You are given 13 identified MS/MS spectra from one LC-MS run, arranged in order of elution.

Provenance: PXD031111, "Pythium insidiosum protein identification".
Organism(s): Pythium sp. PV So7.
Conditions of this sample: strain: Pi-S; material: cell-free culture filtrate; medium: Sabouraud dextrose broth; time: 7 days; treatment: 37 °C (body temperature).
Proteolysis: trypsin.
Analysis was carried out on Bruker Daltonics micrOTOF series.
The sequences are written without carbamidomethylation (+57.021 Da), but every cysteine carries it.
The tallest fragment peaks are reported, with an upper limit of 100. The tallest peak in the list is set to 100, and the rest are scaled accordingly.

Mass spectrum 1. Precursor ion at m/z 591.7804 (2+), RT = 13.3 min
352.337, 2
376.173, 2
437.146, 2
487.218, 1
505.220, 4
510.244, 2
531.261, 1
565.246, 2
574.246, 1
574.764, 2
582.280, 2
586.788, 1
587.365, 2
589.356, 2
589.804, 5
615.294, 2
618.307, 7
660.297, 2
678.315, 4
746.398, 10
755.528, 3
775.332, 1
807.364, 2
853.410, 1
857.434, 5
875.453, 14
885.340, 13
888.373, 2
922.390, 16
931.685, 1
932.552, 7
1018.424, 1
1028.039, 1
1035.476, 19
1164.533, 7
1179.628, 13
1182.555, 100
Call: FCEKIEDNK
Reliability: 99%
Modifications: only the fixed ones
Molecular formula: C50H79N13O18S
Theoretical neutral mass: 1181.5387 Da
Precursor mass error: +6.4 ppm
Matched intensity: 34%
Source protein: EGF-like domain-containing protein (P43SY_007673, A0AAD5M4S1)
Precursor neutral mass: 1181.546 Da
Peak annotations: y3 (376.173), b3 (437.146), y4-18 (487.218), y4 (505.220), b4 (565.246), y5 (618.307), b5 (678.315), y6 (746.398), b6 (807.364), y7-18 (857.434), y7 (875.453), b7 (922.390), b8-18 (1018.424), y8 (1035.476)

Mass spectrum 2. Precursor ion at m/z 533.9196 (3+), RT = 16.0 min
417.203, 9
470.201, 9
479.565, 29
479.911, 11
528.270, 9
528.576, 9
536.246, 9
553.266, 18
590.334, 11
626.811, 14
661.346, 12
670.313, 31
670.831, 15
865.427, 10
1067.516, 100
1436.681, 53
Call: YPSFANSGDATADKR
Reliability: 90%
Modifications: none
Molecular formula: C68H102N20O25
Theoretical neutral mass: 1598.7325 Da
Precursor mass error: +2.8 ppm
Matched intensity: 47%
Precursor neutral mass: 1598.737 Da
Peak annotations: y8^2 (417.203), y14^3 (479.565), y11^2 (553.266), y5 (590.334), y12^2 (626.811), y13^2 (670.313), y14 (1436.681)

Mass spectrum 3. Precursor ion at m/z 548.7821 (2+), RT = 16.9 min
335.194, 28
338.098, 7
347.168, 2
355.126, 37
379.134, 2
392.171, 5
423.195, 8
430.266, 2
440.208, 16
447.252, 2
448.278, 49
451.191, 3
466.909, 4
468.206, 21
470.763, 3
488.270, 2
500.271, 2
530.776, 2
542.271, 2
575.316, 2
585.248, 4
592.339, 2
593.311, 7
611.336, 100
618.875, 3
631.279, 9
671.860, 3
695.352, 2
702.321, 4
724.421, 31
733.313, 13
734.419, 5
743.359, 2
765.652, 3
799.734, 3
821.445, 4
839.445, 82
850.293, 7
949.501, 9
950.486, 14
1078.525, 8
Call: EQDLYLSTK
Reliability: 99%
Modifications: none
Molecular formula: C48H77N11O18
Theoretical neutral mass: 1095.5448 Da
Precursor mass error: +4.4 ppm
Matched intensity: 75%
Precursor neutral mass: 1095.550 Da
Peak annotations: y3 (335.194), b3-18 (355.126), y4-18 (430.266), y4 (448.278), b4-18 (468.206), y5 (611.336), b5-18 (631.279), y6 (724.421), y7-18 (821.445), y7 (839.445), y8-18 (949.501), y8-17 (950.486)

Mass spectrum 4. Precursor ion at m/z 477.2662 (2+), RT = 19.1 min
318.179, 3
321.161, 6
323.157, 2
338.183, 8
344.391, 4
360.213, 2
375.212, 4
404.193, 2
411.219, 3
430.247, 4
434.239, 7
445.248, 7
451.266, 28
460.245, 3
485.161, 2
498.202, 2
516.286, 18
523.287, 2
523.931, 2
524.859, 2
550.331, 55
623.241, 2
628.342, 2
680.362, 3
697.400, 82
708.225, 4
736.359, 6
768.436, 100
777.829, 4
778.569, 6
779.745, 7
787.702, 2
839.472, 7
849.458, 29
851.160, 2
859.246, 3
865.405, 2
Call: NAAFVIYR
Reliability: 99%
Modifications: none
Molecular formula: C45H68N12O11
Theoretical neutral mass: 952.5131 Da
Precursor mass error: +5.0 ppm
Matched intensity: 69%
Source protein: DUF4833 domain-containing protein (P43SY_008715, A0AAD5LNB5)
Precursor neutral mass: 952.518 Da
Peak annotations: int(AFV) (318.179), y2 (338.183), b4 (404.193), y3-17 (434.239), y3 (451.266), int(FVIY) (523.287), y4 (550.331), y5 (697.400), y6 (768.436), y7 (839.472)

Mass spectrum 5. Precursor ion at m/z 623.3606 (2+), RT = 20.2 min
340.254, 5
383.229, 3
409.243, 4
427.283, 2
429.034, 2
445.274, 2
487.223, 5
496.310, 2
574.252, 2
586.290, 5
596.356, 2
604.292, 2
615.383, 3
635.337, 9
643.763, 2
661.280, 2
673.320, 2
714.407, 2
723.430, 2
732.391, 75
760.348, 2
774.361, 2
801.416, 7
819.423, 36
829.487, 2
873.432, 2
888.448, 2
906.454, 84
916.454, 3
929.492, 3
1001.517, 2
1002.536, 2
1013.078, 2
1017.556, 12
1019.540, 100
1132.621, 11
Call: ILLSSPPEYVK
Reliability: 99%
Modifications: none
Molecular formula: C59H96N12O17
Theoretical neutral mass: 1244.7016 Da
Precursor mass error: +4.0 ppm
Matched intensity: 84%
Source protein: Annexin (P43SY_001943, A0AAD5LT56)
Precursor neutral mass: 1244.707 Da
Peak annotations: b3 (340.254), y3 (409.243), b5-18 (496.310), y5 (635.337), y6 (732.391), y7-18 (801.416), y7 (819.423), y8-18 (888.448), y8 (906.454), y9-18 (1001.517), y9 (1019.540), y10 (1132.621)

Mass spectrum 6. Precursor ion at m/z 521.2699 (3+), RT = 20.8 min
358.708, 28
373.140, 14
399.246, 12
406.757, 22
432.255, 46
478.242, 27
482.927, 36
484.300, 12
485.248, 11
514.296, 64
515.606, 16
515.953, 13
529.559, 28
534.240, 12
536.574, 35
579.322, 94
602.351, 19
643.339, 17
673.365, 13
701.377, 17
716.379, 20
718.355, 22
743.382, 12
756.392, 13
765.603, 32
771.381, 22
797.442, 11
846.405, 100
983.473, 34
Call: DFRDIAQHFSAVR
Reliability: 90%
Modifications: none
Molecular formula: C69H104N22O20
Theoretical neutral mass: 1560.7797 Da
Precursor mass error: +5.2 ppm
Matched intensity: 39%
Source protein: glucan endo-1,3-beta-D-glucosidase (P43SY_012118, A0AAD5LTQ3)
Precursor neutral mass: 1560.788 Da
Peak annotations: y4 (432.255), y5 (579.322), y6 (716.379), b6 (718.355), b7 (846.405), b8 (983.473)

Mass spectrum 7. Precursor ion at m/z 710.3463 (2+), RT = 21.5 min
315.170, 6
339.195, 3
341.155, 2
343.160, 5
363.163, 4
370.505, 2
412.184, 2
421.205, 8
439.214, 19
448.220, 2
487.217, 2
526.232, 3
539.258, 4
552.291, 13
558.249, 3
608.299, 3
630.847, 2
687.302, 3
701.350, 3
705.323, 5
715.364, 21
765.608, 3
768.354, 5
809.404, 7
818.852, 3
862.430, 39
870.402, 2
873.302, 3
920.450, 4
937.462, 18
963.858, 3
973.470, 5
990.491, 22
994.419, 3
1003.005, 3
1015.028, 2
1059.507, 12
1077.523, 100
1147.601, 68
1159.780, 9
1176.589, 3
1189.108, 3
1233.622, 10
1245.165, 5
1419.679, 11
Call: ADGVSQFYIEYK
Reliability: 99%
Modifications: none
Molecular formula: C66H94N14O21
Theoretical neutral mass: 1418.6718 Da
Precursor mass error: +4.4 ppm
Matched intensity: 61%
Source protein: CBM21 domain-containing protein (P43SY_009669, A0AAD5Q5A6)
Precursor neutral mass: 1418.678 Da
Peak annotations: b4 (343.160), int(SQF) (363.163), b5-18 (412.184), y3-18 (421.205), y3 (439.214), int(SQFY) (526.232), y8^2 (539.258), b6 (558.249), y10-18^2 (608.299), b7-18 (687.302), b7 (705.323), y5 (715.364), y6 (862.430), y7-17 (973.470), y7 (990.491), y8-18 (1059.507), y8 (1077.523), y9 (1176.589), y10 (1233.622), precursor (1419.679)

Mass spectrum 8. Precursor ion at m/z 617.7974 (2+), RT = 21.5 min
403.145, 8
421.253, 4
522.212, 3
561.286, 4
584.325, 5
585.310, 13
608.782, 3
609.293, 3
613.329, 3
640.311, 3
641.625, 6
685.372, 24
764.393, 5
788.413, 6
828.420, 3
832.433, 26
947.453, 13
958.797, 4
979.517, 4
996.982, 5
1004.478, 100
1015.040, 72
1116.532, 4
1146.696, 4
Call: TEGDFTYFVR
Reliability: 99%
Modifications: none
Molecular formula: C57H79N13O18
Theoretical neutral mass: 1233.5666 Da
Precursor mass error: +11.0 ppm
Matched intensity: 56%
Source protein: Phosphotyrosine protein phosphatase I domain-containing protein (P43SY_008290, A0AAD5M7X5)
Precursor neutral mass: 1233.580 Da
Peak annotations: b4 (403.145), y3 (421.253), y4 (584.325), precursor-18^2 (608.782), y5 (685.372), y6 (832.433), y7 (947.453), y8 (1004.478)

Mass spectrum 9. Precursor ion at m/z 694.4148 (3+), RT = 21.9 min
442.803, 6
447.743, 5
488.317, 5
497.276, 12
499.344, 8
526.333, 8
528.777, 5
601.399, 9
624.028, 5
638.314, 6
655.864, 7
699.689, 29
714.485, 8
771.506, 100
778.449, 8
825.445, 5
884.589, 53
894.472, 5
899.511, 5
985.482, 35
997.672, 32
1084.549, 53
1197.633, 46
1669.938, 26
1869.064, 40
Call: VLAKNPSDCLLLGVLNVKK
Reliability: 90%
Modifications: only the fixed ones
Molecular formula: C93H165N25O26S
Theoretical neutral mass: 2080.2078 Da
Precursor mass error: +7.1 ppm
Matched intensity: 27%
Source protein: Elicitin (P43SY_003512, A0AAD5L9D0)
Precursor neutral mass: 2080.223 Da
Peak annotations: y4 (488.317), b5 (526.333), y5 (601.399), y14^2 (778.449), b8 (825.445), y16^2 (899.511), b9 (985.482), y15 (1669.938), y17 (1869.064)

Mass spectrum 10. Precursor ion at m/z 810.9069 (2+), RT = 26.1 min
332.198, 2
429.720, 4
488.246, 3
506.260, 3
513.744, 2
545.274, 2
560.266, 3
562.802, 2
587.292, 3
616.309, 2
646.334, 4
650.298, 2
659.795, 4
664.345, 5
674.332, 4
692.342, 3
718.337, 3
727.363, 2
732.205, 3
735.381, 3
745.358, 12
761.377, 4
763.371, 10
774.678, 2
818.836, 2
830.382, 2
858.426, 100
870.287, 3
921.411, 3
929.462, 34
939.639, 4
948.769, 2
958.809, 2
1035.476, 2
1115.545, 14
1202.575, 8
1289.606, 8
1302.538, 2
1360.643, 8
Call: LFASSWAPPAWMTR
Reliability: 99%
Modifications: none
Molecular formula: C77H109N19O18S
Theoretical neutral mass: 1619.7919 Da
Precursor mass error: +4.5 ppm
Matched intensity: 80%
Source protein: RING-type domain-containing protein (P43SY_005846, A0AAD5LQU4)
Precursor neutral mass: 1619.799 Da
Peak annotations: b3 (332.198), y7^2 (429.720), b5-18 (488.246), b5 (506.260), a6 (664.345), b6-18 (674.332), b6 (692.342), a7 (735.381), b7-18 (745.358), y6 (761.377), b7 (763.371), y7 (858.426), y8 (929.462), y9 (1115.545), y10 (1202.575), y11 (1289.606), y12 (1360.643)

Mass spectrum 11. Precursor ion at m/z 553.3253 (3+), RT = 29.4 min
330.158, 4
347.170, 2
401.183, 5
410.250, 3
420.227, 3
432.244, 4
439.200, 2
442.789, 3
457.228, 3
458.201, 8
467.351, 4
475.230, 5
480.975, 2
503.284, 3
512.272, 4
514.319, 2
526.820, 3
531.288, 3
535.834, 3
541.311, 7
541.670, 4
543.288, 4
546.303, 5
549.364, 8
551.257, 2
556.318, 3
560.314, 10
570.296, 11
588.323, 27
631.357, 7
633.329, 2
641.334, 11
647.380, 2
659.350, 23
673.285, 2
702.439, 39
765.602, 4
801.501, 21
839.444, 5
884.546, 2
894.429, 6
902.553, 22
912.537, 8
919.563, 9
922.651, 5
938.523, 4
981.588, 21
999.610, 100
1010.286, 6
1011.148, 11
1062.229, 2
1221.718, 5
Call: QAFAGLAPTVLESLLK
Reliability: 90%
Modifications: none
Molecular formula: C77H128N18O22
Theoretical neutral mass: 1656.9451 Da
Precursor mass error: +5.4 ppm
Matched intensity: 61%
Source protein: S1/P1 nuclease (P43SY_002586, A0AAD5LTQ2)
Precursor neutral mass: 1656.954 Da
Peak annotations: b3 (347.170), b4-17 (401.183), b5-17 (458.201), b5 (475.230), y10-18^2 (526.820), b6-18 (570.296), a7 (631.357), b7-18 (641.334), b7 (659.350), y6 (702.439), y7 (801.501), b9-18 (839.444), y8-18 (884.546), y8 (902.553), y9-18 (981.588), y9 (999.610)

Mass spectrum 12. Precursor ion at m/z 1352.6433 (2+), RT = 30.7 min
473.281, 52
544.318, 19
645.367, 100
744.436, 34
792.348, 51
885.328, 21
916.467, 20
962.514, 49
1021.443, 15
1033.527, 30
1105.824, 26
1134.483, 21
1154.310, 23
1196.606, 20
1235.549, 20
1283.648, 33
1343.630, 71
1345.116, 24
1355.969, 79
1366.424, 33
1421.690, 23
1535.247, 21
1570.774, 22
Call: DTGFSQGVNDLTWSYASMVTANLAR
Reliability: 90%
Modifications: none
Molecular formula: C117H178N32O40S
Theoretical neutral mass: 2703.2599 Da
Precursor mass error: +4.5 ppm
Matched intensity: 58%
Source protein: glucan 1,4-alpha-glucosidase (P43SY_011123, A0AAD5Q4I3)
Precursor neutral mass: 2703.272 Da
Peak annotations: y4 (473.281), y5 (544.318), y6 (645.367), y7 (744.436), b8 (792.348), y9 (962.514), y11 (1196.606), b12 (1235.549), y12 (1283.648), precursor-18^2 (1343.630), y14 (1570.774)

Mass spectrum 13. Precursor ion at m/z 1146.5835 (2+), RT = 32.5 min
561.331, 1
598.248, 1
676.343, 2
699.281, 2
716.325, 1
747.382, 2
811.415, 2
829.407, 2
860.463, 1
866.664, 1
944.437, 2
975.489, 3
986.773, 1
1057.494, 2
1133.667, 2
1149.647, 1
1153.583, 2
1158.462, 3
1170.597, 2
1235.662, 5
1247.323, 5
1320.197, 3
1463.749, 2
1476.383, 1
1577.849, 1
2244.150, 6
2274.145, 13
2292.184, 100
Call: QNATAETLDLLFDLADTAELK
Reliability: 99%
Modifications: none
Molecular formula: C100H162N24O37
Theoretical neutral mass: 2291.1533 Da
Precursor mass error: -0.4 ppm
Matched intensity: 16%
Source protein: Glucose-6-phosphate isomerase (P43SY_000004, A0AAD5LV99)
Precursor neutral mass: 2291.152 Da
Peak annotations: y5 (561.331), b6-17 (598.248), y6 (676.343), b7-17 (699.281), b7 (716.325), y7 (747.382), b8 (829.407), y8 (860.463), b9 (944.437), y9 (975.489), b11-17 (1153.583), b11 (1170.597), y11 (1235.662), y13 (1463.749)